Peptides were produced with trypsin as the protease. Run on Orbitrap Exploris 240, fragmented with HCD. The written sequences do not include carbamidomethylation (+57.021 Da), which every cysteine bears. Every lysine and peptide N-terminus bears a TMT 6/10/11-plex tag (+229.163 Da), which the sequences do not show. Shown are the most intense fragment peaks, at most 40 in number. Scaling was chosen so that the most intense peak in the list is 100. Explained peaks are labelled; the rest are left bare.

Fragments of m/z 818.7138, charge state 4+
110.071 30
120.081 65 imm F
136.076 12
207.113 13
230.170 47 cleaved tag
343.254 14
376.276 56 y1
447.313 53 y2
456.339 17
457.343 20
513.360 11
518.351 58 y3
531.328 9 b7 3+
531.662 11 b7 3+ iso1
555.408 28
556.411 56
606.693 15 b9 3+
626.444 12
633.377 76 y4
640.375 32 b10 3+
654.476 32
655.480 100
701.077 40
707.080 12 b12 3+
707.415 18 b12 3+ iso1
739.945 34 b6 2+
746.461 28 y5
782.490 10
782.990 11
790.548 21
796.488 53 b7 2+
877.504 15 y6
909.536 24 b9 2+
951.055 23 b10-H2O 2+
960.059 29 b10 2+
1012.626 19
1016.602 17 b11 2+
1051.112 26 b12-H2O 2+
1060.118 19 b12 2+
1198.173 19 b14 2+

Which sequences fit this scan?
FKKEEEIPETISFEMLDAAK
Confidence: 0.99

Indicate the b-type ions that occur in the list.
b6, b7, b9, b10, b11, b12 and b14.